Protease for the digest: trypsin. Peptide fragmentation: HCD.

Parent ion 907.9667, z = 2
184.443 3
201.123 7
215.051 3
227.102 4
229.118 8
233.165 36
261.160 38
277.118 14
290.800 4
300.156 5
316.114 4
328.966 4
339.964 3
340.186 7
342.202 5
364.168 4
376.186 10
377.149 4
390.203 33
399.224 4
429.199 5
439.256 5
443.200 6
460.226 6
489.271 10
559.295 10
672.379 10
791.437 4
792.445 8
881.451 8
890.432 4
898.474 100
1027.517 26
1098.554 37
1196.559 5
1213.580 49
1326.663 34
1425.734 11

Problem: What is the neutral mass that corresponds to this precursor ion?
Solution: Taking the proton mass 1.00728 off the m/z and then multiplying by 2 gives 1813.919 Da.

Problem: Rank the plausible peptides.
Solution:
1. LFEVLDAEPEIVNGNR 99%

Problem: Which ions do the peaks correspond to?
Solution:
| m/z | ion |
|---|---|
| 460.226 | y(4) |
| 559.295 | y(5) |
| 672.379 | y(6) |
| 898.474 | y(8) |
| 1027.517 | y(9) |
| 1098.554 | y(10) |
| 1213.580 | y(11) |
| 1326.663 | y(12) |
| 1425.734 | y(13) |
| 261.160 | b(2) |
| 390.203 | b(3) |
| 489.271 | b(4) |
| 443.200 | y(4)-NH3 |
| 881.451 | y(8)-NH3 |
| 1196.559 | y(11)-NH3 |
| 233.165 | a(2) |
| 201.123 | internal EV-CO |
| 227.102 | internal EP |
| 229.118 | internal EV |
| 277.118 | internal FE |
| 300.156 | internal LDA |
| 316.114 | internal DAE |
| 340.186 | internal PEI |
| 342.202 | internal EVL |
| 376.186 | internal FEV |
| 399.224 | internal VLDA |
| 429.199 | internal LDAE |
| 439.256 | internal PEIV |

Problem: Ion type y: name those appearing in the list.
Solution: y4, y5, y6, y8, y9, y10, y11, y12 and y13.

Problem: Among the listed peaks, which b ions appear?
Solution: b2, b3 and b4.